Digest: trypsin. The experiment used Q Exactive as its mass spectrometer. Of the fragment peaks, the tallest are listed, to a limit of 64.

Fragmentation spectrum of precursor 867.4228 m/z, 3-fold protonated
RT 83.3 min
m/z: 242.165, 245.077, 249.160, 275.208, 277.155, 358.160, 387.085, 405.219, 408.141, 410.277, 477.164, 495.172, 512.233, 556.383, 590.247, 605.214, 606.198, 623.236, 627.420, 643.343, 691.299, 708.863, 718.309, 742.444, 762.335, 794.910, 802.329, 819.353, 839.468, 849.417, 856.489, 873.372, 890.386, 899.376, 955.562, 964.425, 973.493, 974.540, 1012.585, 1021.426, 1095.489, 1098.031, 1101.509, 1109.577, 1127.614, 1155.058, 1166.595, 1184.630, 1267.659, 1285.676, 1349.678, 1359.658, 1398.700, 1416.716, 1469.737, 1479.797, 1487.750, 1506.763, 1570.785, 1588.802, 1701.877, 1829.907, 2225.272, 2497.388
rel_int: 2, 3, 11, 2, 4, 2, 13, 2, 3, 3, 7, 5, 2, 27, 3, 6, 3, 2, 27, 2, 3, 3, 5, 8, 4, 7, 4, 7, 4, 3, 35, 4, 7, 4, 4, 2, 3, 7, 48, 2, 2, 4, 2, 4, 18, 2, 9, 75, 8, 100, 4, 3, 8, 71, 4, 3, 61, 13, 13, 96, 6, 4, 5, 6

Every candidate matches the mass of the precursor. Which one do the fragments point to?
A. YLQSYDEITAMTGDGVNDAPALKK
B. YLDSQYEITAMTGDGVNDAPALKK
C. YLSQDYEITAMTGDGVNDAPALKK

A = YLQSYDEITAMTGDGVNDAPALKK. Matched fragment ions of the b and y series: 21 for A, 19 for B and 19 for C.

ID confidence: 0.99
Ions assigned:
245.077 internal DE
249.160 a_2
275.208 y_2
277.155 b_2
358.160 internal DEI
405.219 b_3
408.141 internal YDE
410.277 internal PALK
495.172 internal SYDE
556.383 y_5
627.420 y_6
643.343 y_13^2
708.863 y_14^2
742.444 y_7
794.910 y_16^2
839.468 y_8-NH3
856.489 y_8
899.376 b_7
955.562 y_9
973.493 y_19^2
1012.585 y_10
1095.489 b_9-H2O
1127.614 y_11
1184.630 y_12
1267.659 y_13-H2O
1285.676 y_13
1398.700 y_14-H2O
1416.716 y_14
1469.737 y_15-H2O
1487.750 y_15
1570.785 y_16-H2O
1588.802 y_16
1701.877 y_17